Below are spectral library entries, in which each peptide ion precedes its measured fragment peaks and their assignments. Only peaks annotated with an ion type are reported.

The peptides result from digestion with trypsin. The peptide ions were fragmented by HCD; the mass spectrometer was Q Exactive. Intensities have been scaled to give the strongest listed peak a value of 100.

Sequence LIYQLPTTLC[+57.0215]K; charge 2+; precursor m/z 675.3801
101.071 [7] Imm-Q
129.102 [15] y1-H2O
130.086 [7] y1-NH3
133.043 [4] Imm-C(cam)
136.076 [78] Imm-Y
147.113 [13] y1
171.113 [7] internal PT-CO
181.097 [24] internal PT-H2O
187.144 [8] internal TL-CO
197.129 [4] internal TL-H2O
199.108 [3] internal PT
199.181 [100] a2
214.155 [4] internal QL-CO
215.139 [10] internal TL
227.175 [51] b2
242.150 [5] internal QL
249.160 [4] internal IY-CO
264.134 [5] internal YQ-CO
277.155 [3] internal IY
282.145 [8] internal PTT-H2O
292.129 [63] internal YQ
300.155 [7] internal PTT
307.143 [28] y2
360.191 [7] y6++
390.238 [6] b3
405.213 [20] internal IYQ
413.239 [7] internal LPTT
420.227 [7] y3
471.758 [3] y8-H2O++
518.298 [7] b4
521.276 [8] y4
573.272 [3] internal PTTLC[+57.0215]
622.324 [4] y5
701.367 [5] y6-H2O
719.375 [89] y6
832.460 [35] y7
943.494 [11] y8-NH3
960.520 [8] y8
1123.582 [24] y9
Estimated probability: 0.99

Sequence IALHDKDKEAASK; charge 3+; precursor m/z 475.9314
110.072 [61] Imm-H
129.102 [65] y1-H2O
130.086 [25] y1-NH3
147.113 [33] y1
157.133 [89] a2
185.128 [76] b2
216.134 [13] y2-H2O
223.155 [8] internal LH-CO
234.145 [36] y2
244.129 [4] y5-H2O++
251.150 [32] internal LH
253.093 [25] internal HD
305.182 [16] y3
308.669 [5] y6-NH3++
317.182 [7] y6++
322.188 [15] internal ALH
366.177 [10] internal LHD
376.219 [24] y4
376.859 [21] y10+++
381.188 [6] internal HDK
414.554 [23] y11+++
437.214 [8] internal ALHD
438.234 [30] y12+++
438.743 [12] y8++
469.925 [7] p-H2O+++
487.250 [9] y5-H2O
496.257 [12] y9++
505.261 [17] y5
550.299 [6] b5
555.781 [13] y10-H2O++
564.786 [100] y10++
612.325 [10] y11-H2O++
621.328 [70] y11++
633.356 [13] y6
647.842 [16] y12-H2O++
656.846 [94] y12++
748.384 [11] y7
876.478 [11] y8
973.493 [4] y9-H2O
991.505 [29] y9
Estimated probability: 0.99

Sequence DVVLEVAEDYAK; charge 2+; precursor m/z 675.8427
102.055 [4] Imm-E
129.102 [9] y1-H2O
130.086 [4] y1-NH3
136.076 [19] Imm-Y
147.113 [10] y1
171.113 [3] internal VA
185.165 [20] internal VL-CO
187.108 [84] a2
201.087 [4] internal AE
201.123 [4] y2-NH3
213.160 [15] internal VL
215.103 [100] b2
215.139 [9] internal LE-CO
218.150 [10] y2
229.118 [3] internal EV
243.134 [13] internal LE
245.077 [2] internal ED
279.098 [3] internal DY
314.171 [41] b3
316.114 [8] internal AED
342.202 [10] internal VLE
381.213 [15] y3
415.182 [3] internal VAED
427.255 [5] b4
479.178 [3] internal AEDY
496.240 [11] y4
556.298 [4] b5
625.282 [9] y5
696.320 [22] y6
795.388 [21] y7
906.420 [5] y8-H2O
924.430 [28] y8
1037.516 [26] y9
1136.584 [7] y10
Estimated probability: 0.99

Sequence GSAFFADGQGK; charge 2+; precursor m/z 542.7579
84.045 [4] Imm-Q-NH3
84.081 [18] Imm-K-NH3
88.040 [3] Imm-D
101.071 [5] Imm-Q
117.066 [6] a2
120.081 [100] Imm-F
127.050 [6] b2-H2O
129.102 [37] y1-H2O
130.086 [9] y1-NH3
145.061 [10] b2
147.113 [13] y1
186.088 [3] internal GQ
186.124 [3] y2-H2O
187.107 [4] y2-NH3
191.118 [21] internal AF-CO
198.087 [57] b3-H2O
204.134 [15] y2
216.098 [21] b3
219.113 [11] internal AF
267.149 [14] internal FF-CO
295.144 [6] internal FF
301.114 [3] internal DGQ
314.182 [3] y3-H2O
315.165 [5] y3-NH3
332.192 [5] y3
335.171 [10] a4
345.156 [5] b4-H2O
363.165 [5] b4
366.180 [3] internal AFF
389.214 [21] y4
486.231 [4] y5-H2O
487.211 [4] y5-NH3
504.241 [39] y5
557.267 [4] y6-H2O
575.278 [47] y6
704.336 [3] y7-H2O
722.346 [40] y7
869.414 [12] y8
940.453 [3] y9
Estimated probability: 0.99